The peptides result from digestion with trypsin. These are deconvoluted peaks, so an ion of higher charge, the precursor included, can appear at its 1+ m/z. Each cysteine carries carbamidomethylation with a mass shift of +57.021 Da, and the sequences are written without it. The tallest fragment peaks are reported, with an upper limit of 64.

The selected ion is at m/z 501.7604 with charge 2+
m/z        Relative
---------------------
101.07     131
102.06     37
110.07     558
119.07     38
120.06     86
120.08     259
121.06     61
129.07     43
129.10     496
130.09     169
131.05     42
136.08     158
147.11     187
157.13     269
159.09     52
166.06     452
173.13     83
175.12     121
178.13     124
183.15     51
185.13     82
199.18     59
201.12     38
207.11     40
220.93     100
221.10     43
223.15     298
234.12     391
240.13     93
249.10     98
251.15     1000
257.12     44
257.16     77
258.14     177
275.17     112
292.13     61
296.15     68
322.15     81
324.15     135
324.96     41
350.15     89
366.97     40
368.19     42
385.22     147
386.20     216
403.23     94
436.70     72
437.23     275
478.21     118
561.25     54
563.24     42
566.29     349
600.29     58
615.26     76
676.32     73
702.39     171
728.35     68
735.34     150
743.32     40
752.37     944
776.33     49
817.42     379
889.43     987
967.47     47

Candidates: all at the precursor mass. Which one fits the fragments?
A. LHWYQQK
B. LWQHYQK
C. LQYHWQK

The answer is A, LHWYQQK.

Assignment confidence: 0.99
Annotated peaks: 147.11 -> y1, 275.17 -> y2, 403.23 -> y3, 566.29 -> y4, 752.37 -> y5, 889.43 -> y6, 251.15 -> b2, 437.23 -> b3, 600.29 -> b4, 728.35 -> b5, 129.10 -> y1-H2O, 130.09 -> y1-NH3, 257.16 -> y2-H2O, 258.14 -> y2-NH3, 385.22 -> y3-H2O, 386.20 -> y3-NH3, 735.34 -> y5-NH3, 436.70 -> y6-NH3++, 223.15 -> a2, 257.12 -> int QQ, 292.13 -> int YQ, 296.15 -> int HW-CO, 322.15 -> int WY-CO, 324.15 -> int HW, 350.15 -> int WY, 478.21 -> int WYQ, 101.07 -> imm(Q), 110.07 -> imm(H), 136.08 -> imm(Y), 159.09 -> imm(W)